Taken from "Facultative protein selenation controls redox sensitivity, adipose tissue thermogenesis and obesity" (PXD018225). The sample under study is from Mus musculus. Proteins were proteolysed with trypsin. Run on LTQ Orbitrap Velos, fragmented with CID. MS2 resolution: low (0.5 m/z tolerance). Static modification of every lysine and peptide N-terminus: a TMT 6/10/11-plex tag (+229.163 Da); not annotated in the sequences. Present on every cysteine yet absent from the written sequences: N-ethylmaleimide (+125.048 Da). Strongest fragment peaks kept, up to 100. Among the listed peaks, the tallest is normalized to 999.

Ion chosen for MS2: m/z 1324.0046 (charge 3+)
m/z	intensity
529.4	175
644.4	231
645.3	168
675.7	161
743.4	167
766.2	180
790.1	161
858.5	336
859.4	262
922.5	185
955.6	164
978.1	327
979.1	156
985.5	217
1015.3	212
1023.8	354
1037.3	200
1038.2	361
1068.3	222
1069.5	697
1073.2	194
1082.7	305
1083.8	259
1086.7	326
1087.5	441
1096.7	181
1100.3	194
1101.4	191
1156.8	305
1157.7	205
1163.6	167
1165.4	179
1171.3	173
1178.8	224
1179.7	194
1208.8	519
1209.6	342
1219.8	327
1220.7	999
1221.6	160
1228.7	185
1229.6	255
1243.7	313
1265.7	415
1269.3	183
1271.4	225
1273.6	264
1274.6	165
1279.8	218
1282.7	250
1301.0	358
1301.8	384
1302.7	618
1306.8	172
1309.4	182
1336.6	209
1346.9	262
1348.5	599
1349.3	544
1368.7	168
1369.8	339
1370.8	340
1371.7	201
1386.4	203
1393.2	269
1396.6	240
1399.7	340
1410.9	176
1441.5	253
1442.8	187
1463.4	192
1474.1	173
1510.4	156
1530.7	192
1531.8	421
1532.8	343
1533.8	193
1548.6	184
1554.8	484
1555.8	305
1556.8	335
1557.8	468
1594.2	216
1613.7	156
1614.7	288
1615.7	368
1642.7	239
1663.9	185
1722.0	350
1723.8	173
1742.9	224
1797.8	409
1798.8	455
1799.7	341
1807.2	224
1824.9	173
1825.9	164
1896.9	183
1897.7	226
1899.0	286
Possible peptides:
  LADDVDLEQVANETHGHVGADLAALCSEAALQAIR (prob. 0.90)
Modifications: only the fixed ones; Chemical formula: C166[13C]4H274N47[15N]O59S; Mass error: +4.5 ppm; Bond coverage: 13 of 34; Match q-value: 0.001; Protein's organism: Mus musculus; Neutral mass: 3968.992 Da; Residues whose order the peaks leave open: L1-D3, L7-Q9, V10-N12, H15-H17, G19-D21, L22-A23, L25-R35
Ions assigned:
529.4  b3
644.4  b4
743.4  b5
858.5  b6
1087.5  b18++
1165.4  y22++
1208.8  b21++
1228.7  b9
1229.6  y23++
1282.7  y11-NH3
1301.0  b23++
1336.6  b24++
1370.8  y12
1554.8  y14
1555.8  y14 isotope
1556.8  y29++
1614.7  b28++ or y30++
1663.9  y31++
1723.8  y16-NH3
1742.9  b14
1797.8  y17
1798.8  y17 isotope
1896.9  y18